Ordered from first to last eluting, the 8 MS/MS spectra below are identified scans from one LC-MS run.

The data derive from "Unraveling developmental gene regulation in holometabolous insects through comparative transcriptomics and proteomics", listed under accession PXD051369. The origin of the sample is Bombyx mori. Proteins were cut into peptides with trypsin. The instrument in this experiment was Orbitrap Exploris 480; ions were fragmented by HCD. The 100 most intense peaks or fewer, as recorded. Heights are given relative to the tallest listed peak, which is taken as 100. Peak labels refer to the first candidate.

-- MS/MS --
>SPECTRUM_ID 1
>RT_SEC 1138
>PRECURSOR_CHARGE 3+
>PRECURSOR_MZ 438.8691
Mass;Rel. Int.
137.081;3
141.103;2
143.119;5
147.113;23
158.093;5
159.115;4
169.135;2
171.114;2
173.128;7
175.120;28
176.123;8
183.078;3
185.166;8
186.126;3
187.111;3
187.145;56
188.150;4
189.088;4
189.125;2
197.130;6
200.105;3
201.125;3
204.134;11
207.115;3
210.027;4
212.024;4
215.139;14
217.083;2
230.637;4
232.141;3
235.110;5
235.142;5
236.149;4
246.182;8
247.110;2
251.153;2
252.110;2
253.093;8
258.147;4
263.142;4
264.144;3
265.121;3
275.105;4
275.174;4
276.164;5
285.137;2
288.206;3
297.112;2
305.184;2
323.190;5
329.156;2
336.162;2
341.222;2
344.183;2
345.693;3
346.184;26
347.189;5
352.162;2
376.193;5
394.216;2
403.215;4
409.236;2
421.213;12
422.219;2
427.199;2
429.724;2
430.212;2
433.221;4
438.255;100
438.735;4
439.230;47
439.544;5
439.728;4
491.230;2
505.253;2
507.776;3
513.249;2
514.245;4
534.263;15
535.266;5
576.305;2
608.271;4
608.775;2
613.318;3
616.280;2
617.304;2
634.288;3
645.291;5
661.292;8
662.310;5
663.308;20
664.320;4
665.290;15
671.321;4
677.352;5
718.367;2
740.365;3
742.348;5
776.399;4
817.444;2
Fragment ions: [(175.120, "y1"), (276.164, "y2"), (534.263, "y4"), (671.321, "y5"), (336.162, "y5^2"), (742.348, "y6"), (608.271, "y10^2"), (187.111, "b2"), (158.093, "y1-NH3"), (427.199, "y7-NH3^2"), (491.230, "y8-H2O^2"), (159.115, "a2"), (176.123, "y1 isotope"), (535.266, "y4 isotope"), (608.775, "y10^2 isotope")]
Top candidate: VSEEQAHEETR - highly likely

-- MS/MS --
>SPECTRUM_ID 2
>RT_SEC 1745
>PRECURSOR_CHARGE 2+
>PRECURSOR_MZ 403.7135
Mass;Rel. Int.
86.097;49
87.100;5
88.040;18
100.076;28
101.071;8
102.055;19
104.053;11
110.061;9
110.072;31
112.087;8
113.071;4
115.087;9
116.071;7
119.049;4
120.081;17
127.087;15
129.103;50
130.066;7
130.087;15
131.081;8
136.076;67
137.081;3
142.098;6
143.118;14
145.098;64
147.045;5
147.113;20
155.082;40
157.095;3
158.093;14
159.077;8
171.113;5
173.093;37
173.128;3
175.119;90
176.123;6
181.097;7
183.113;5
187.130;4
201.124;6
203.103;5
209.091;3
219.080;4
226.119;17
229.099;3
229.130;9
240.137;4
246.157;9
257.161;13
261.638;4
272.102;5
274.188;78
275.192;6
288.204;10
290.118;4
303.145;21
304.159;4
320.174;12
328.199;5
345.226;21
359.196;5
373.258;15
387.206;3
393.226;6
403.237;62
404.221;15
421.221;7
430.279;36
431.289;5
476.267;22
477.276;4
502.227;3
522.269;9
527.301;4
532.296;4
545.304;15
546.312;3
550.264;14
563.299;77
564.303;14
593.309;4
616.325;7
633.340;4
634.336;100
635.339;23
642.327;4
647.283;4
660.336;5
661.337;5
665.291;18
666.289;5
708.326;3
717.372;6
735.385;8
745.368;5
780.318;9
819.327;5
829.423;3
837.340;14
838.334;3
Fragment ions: [(175.119, "y1"), (246.157, "y2"), (345.226, "y3"), (476.267, "y4"), (563.299, "y5"), (634.336, "y6"), (735.385, "y7"), (173.093, "b2"), (158.093, "y1-NH3"), (229.130, "y2-NH3"), (328.199, "y3-NH3"), (616.325, "y6-H2O"), (717.372, "y7-H2O"), (155.082, "b2-H2O"), (226.119, "b3-H2O"), (145.098, "a2"), (290.118, "int ASM"), (104.053, "M immonium"), (112.087, "R-NH3 immonium"), (176.123, "y1 isotope"), (564.303, "y5 isotope"), (635.339, "y6 isotope")]
Top candidate: ATASMVAR - almost certain
Probably co-isolated: YRTEDDGVVR [z=3] - y2 274.188, b2 320.174, y3 373.258, b3 421.221, y4 430.279, y5 545.304, b4 550.264, y6 660.336, b5 665.291, b6 780.318, b7 837.340

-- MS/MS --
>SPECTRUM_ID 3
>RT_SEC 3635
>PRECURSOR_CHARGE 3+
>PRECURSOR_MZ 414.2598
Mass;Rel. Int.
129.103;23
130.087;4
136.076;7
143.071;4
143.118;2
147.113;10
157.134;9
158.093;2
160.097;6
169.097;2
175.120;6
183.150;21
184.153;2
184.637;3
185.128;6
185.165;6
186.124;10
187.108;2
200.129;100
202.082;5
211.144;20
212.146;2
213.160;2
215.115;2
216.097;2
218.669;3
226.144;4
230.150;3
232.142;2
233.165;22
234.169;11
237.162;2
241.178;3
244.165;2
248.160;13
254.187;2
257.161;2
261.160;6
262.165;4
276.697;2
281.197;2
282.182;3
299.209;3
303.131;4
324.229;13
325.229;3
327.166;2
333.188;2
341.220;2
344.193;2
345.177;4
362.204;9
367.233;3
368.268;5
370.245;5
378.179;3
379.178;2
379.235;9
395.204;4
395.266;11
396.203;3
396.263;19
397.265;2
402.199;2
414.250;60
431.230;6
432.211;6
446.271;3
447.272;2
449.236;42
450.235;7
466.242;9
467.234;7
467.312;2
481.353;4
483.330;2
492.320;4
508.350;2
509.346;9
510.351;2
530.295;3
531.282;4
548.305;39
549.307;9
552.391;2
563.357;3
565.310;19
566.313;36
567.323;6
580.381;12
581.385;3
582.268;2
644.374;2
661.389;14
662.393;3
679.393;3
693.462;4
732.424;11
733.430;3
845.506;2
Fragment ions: [(147.113, "y1"), (248.160, "y2"), (362.204, "y3"), (449.236, "y4"), (548.305, "y5"), (661.389, "y6"), (732.424, "y7"), (845.506, "y8"), (186.124, "b2"), (396.263, "b4"), (509.346, "b5"), (580.381, "b6"), (693.462, "b7"), (129.103, "y1-H2O"), (130.087, "y1-NH3"), (230.150, "y2-H2O"), (344.193, "y3-H2O"), (345.177, "y3-NH3"), (431.230, "y4-H2O"), (432.211, "y4-NH3"), (530.295, "y5-H2O"), (531.282, "y5-NH3"), (169.097, "b2-NH3"), (379.235, "b4-NH3"), (492.320, "b5-NH3"), (563.357, "b6-NH3"), (282.182, "b6-NH3^2"), (368.268, "a4"), (481.353, "a5"), (552.391, "a6"), (303.131, "int SNT"), (324.229, "int PII"), (395.266, "int PIIA"), (402.199, "int VSNT"), (508.350, "int PIIAL"), (325.229, "int PII isotope"), (397.265, "b4 isotope"), (450.235, "y4 isotope"), (510.351, "b5 isotope"), (549.307, "y5 isotope"), (581.385, "b6 isotope"), (662.393, "y6 isotope"), (733.430, "y7 isotope")]
Top candidate: GKPIIALVSNTK - almost certain

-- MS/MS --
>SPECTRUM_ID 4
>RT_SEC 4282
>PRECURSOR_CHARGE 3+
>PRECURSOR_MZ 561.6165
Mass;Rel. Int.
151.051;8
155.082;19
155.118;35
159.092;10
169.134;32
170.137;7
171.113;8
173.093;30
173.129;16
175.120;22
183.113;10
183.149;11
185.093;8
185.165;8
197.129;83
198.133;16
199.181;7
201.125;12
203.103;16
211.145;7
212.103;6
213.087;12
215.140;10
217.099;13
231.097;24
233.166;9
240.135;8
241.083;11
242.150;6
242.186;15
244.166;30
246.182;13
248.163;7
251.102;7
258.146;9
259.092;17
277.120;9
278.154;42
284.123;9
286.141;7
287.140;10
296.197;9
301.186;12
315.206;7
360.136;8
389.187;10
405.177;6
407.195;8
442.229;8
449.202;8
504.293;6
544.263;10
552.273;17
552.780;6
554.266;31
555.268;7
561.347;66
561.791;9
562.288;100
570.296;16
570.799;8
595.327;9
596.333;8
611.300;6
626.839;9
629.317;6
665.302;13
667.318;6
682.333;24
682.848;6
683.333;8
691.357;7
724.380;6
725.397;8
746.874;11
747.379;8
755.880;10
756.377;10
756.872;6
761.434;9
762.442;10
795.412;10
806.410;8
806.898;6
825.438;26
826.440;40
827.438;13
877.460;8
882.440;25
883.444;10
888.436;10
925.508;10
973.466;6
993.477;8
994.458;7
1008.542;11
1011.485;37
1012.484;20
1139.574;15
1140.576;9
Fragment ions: [(278.154, "y2"), (407.195, "y3"), (554.266, "y4"), (682.333, "y5"), (795.412, "y6"), (882.440, "y7"), (1011.485, "y8"), (1139.574, "y9"), (570.296, "y9^2"), (626.839, "y10^2"), (691.357, "y11^2"), (755.880, "y12^2"), (806.410, "y13^2"), (173.093, "b2"), (544.263, "b5"), (888.436, "b8"), (389.187, "y3-H2O"), (665.302, "y5-NH3"), (993.477, "y8-H2O"), (994.458, "y8-NH3"), (682.848, "y11-NH3^2"), (746.874, "y12-H2O^2"), (155.082, "b2-H2O"), (284.123, "b3-H2O"), (405.177, "int QFE"), (555.268, "y4 isotope"), (570.799, "y9^2 isotope"), (683.333, "y5 isotope"), (747.379, "y12-H2O^2 isotope"), (756.377, "y12^2 isotope"), (883.444, "y7 isotope"), (1012.484, "y8 isotope"), (1140.576, "y9 isotope")]
Top candidate: ATEELKESLQFEMK - almost certain

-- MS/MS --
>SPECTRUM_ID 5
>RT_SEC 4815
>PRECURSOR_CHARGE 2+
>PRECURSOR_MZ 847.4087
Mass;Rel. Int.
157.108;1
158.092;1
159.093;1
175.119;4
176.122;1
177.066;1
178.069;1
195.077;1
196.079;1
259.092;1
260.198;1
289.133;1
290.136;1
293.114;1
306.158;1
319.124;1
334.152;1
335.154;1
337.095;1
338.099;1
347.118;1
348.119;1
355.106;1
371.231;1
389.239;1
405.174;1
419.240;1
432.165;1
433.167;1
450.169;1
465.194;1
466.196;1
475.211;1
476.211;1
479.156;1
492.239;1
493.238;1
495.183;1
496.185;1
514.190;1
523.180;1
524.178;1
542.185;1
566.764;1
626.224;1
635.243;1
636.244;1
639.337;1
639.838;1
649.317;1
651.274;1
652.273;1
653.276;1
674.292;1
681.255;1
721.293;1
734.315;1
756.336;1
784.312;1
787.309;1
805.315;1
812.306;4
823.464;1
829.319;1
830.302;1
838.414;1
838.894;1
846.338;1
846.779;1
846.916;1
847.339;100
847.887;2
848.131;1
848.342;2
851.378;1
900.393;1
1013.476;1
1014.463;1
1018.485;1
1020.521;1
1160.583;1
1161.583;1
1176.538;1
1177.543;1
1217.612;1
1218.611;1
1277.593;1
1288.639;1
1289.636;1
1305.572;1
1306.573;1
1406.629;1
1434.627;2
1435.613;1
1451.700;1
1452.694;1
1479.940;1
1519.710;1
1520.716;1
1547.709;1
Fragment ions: [(260.198, "y2"), (389.239, "y3"), (1020.521, "y8"), (639.337, "y10^2"), (674.292, "b5"), (900.393, "b7"), (1013.476, "b8"), (1176.538, "b9"), (1305.572, "b10"), (1434.627, "b11"), (1547.709, "b12"), (371.231, "y3-H2O"), (1277.593, "a10"), (1406.629, "a11"), (1519.710, "a12"), (838.414, "parent-H2O^2"), (838.894, "parent-NH3^2"), (639.838, "y10^2 isotope"), (1177.543, "b9 isotope"), (1306.573, "b10 isotope"), (1520.716, "a12 isotope")]
Top candidate: (ac)-MQDTRPELYEEIK - almost certain

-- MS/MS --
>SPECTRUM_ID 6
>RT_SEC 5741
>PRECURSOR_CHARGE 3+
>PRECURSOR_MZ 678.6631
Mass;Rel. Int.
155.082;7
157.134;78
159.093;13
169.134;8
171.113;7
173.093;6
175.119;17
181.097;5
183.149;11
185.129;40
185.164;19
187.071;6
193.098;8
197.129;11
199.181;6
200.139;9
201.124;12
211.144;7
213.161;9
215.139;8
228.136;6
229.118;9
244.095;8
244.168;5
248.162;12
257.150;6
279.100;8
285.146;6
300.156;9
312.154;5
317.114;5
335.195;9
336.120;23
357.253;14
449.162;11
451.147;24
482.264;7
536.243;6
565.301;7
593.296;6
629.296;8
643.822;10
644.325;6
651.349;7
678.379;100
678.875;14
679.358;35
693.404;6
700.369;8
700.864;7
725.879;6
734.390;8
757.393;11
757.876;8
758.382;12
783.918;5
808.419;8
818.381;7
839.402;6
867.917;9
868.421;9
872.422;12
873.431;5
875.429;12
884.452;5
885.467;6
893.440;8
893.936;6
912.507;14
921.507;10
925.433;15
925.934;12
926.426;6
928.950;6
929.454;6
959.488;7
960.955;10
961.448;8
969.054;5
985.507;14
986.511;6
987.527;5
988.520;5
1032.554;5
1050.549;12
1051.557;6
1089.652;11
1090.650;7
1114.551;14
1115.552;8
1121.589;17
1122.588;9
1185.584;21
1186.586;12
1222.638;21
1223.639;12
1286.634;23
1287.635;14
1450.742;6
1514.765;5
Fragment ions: [(248.162, "y2"), (335.195, "y3"), (482.264, "y4"), (629.296, "y5"), (757.393, "y6"), (872.422, "y7"), (985.507, "y8"), (1114.551, "y9"), (1185.584, "y10"), (593.296, "y10^2"), (1286.634, "y11"), (643.822, "y11^2"), (700.369, "y12^2"), (757.876, "y13^2"), (839.402, "y14^2"), (867.917, "y15^2"), (925.433, "y16^2"), (960.955, "y17^2"), (185.129, "b2"), (300.156, "b3"), (159.093, "y3-H2O^2"), (565.301, "y5-CH4SO"), (808.419, "y7-CH4SO"), (921.507, "y8-CH4SO"), (1050.549, "y9-CH4SO"), (1121.589, "y10-CH4SO"), (1222.638, "y11-CH4SO"), (1450.742, "y13-CH4SO"), (725.879, "y13-CH4SO^2"), (893.440, "y16-CH4SO^2"), (928.950, "y17-CH4SO^2"), (157.134, "a2"), (244.095, "int ADG"), (336.120, "int DGY"), (451.147, "int DGYD"), (644.325, "y11^2 isotope"), (758.382, "y13^2 isotope"), (868.421, "y15^2 isotope"), (873.431, "y7 isotope"), (893.936, "y16-CH4SO^2 isotope"), (925.934, "y16^2 isotope"), (929.454, "y17-CH4SO^2 isotope"), (961.448, "y17^2 isotope"), (986.511, "y8 isotope"), (1051.557, "y9-CH4SO isotope"), (1115.552, "y9 isotope"), (1122.588, "y10-CH4SO isotope"), (1186.586, "y10 isotope"), (1223.639, "y11-CH4SO isotope"), (1287.635, "y11 isotope")]
Top candidate: LADGYDLTAELDKM(ox)FSTK - almost certain

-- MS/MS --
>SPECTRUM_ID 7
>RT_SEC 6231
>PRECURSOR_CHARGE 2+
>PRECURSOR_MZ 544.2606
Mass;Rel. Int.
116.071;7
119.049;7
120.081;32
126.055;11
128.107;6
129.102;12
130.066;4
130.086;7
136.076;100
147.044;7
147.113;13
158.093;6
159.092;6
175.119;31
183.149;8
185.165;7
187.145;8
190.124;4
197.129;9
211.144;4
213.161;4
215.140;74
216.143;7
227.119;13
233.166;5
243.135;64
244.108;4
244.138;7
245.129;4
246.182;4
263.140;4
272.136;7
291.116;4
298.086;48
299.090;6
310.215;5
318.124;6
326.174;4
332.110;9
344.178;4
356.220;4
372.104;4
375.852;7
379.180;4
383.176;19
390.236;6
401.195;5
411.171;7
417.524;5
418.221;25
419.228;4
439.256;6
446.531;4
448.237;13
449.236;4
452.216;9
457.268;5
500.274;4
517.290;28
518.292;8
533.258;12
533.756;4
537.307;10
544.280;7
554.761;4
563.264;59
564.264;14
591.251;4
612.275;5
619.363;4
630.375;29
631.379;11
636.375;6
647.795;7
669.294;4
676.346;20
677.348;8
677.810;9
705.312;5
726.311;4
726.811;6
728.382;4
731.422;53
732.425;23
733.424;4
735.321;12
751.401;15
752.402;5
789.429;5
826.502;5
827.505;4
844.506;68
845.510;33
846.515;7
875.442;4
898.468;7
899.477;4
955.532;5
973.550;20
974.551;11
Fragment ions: [(147.113, "y1"), (246.182, "y2"), (390.236, "y4"), (537.307, "y5"), (636.375, "y6"), (751.401, "y7"), (898.468, "y8"), (129.102, "y1-H2O"), (130.086, "y1-NH3"), (120.081, "F immonium"), (752.402, "y7 isotope"), (899.477, "y8 isotope")]
Top candidate: (ac)-M(ox)FDVFGSVK - highly likely
Probably co-isolated: LELTLVGWR [z=2] - y1 175.119, b2 243.135, b3 356.220, y3 418.221, b4 457.268, y4 517.290, y5 630.375, y6 731.422, y7 844.506, y8 973.550

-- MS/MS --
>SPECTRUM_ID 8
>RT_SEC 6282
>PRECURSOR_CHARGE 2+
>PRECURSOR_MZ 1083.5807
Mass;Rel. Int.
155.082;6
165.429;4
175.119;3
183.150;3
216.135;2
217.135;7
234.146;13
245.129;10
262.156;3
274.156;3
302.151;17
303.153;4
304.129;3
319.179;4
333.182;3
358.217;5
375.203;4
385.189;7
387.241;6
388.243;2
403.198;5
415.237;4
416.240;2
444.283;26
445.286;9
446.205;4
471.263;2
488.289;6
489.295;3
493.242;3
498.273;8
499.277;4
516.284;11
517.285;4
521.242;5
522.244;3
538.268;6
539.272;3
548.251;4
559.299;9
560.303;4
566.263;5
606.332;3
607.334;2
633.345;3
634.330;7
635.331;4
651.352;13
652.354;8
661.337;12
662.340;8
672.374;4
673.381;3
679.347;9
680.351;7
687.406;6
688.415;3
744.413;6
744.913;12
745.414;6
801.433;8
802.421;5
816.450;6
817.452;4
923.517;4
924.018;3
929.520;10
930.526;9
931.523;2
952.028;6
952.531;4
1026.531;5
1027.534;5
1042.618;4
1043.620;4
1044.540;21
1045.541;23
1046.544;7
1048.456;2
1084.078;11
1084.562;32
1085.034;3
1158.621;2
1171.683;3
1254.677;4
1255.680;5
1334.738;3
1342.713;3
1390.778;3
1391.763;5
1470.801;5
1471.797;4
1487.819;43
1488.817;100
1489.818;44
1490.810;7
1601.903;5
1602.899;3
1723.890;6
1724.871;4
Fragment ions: [(234.146, "y2"), (444.283, "y4"), (687.406, "y6"), (816.450, "y7"), (1042.618, "y9"), (1487.819, "y13"), (744.413, "y13^2"), (566.263, "b5"), (679.347, "b6"), (216.135, "y2-H2O"), (1470.801, "y13-NH3"), (304.129, "b3-H2O"), (548.251, "b5-H2O"), (661.337, "b6-H2O"), (538.268, "a5"), (651.352, "a6"), (302.151, "int GPF"), (403.198, "int TGPF"), (415.237, "int GPFL"), (446.205, "int PGYQ"), (672.374, "int PGYQLL"), (303.153, "int GPF isotope"), (416.240, "int GPFL isotope"), (445.286, "y4 isotope"), (539.272, "a5 isotope"), (652.354, "a6 isotope"), (662.340, "b6-H2O isotope"), (673.381, "int PGYQLL isotope"), (680.351, "b6 isotope"), (688.415, "y6 isotope"), (817.452, "y7 isotope"), (1043.620, "y9 isotope"), (1471.797, "y13-NH3 isotope")]
Top candidate: YTGPFLPGYQLLEKDPISK - almost certain